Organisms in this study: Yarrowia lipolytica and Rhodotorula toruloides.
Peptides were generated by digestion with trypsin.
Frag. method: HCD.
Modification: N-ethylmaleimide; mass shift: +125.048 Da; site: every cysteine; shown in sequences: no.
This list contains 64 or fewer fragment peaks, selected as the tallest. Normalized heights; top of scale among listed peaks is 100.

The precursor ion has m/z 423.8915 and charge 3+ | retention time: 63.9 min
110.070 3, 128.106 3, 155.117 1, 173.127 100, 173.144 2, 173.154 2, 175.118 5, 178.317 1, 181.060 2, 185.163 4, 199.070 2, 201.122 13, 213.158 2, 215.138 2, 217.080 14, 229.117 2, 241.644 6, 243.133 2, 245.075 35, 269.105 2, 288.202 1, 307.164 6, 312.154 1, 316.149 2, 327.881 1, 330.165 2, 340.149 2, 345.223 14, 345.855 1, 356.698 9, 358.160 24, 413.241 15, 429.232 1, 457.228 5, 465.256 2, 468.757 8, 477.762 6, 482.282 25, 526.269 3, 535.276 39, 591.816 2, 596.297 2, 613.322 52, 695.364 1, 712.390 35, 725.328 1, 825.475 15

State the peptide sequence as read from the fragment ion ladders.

The precursor is at m/z 423.8915, its charge is 3+, and its neutral mass is 1268.653 Da.

y ladder, starting at 19.018 for water plus a proton, read from the C-terminus:
y1 175.118: +156.100 = R
y2 288.202: +113.084 = L/I
y3 345.223: +57.021 = G
y4 482.282: +137.059 = H
y5 613.322: +131.040 = M
y6 712.390: +99.068 = V
y7 825.475: +113.085 = L/I
From the last y ion to the intact peptide (MH+): 444.18 = a gap of unknown composition

Start at 1.007 (a proton) and follow the b series from the N-terminus:
b2 201.122: +200.115 = possibly L/I + S, or T + V (order not shown)
b3 316.149: +115.027 = D

Given the precursor mass, the b ion at 316.149 and the y ion at 825.475 break bonds that are 129.04 apart: E

Putting the steps together: [200.115 Da]DELVMHGLR. This is not a full sequence. Mass does not tell L from I, so L stands for either.

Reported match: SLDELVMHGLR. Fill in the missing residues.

200.115 Da is SL, whose residues add up to 200.116.
Its calculated mass is 1268.655 Da, and the precursor gives 1268.653.

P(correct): 99%
Annotated peaks:
* 110.070 = imm. H
* 173.127 = a2
* 175.118 = y1
* 185.163 = internal LV-CO
* 201.122 = b2
* 213.158 = internal LV
* 215.138 = internal EL-CO
* 217.080 = internal DE-CO
* 229.117 = internal LD
* 241.644 = y4++
* 243.133 = internal EL
* 245.075 = internal DE
* 269.105 = internal MH
* 288.202 = y2
* 307.164 = y5++
* 316.149 = b3
* 340.149 = internal LDE-H2O
* 345.223 = y3
* 356.698 = y6++
* 358.160 = internal LDE
* 413.241 = y7++
* 457.228 = internal DELV
* 465.256 = y4-NH3
* 468.757 = y8-H2O++
* 477.762 = y8++
* 482.282 = y4
* 526.269 = y9-H2O++
* 535.276 = y9++
* 591.816 = y10++
* 596.297 = y5-NH3
* 613.322 = y5
* 695.364 = y6-NH3
* 712.390 = y6
* 825.475 = y7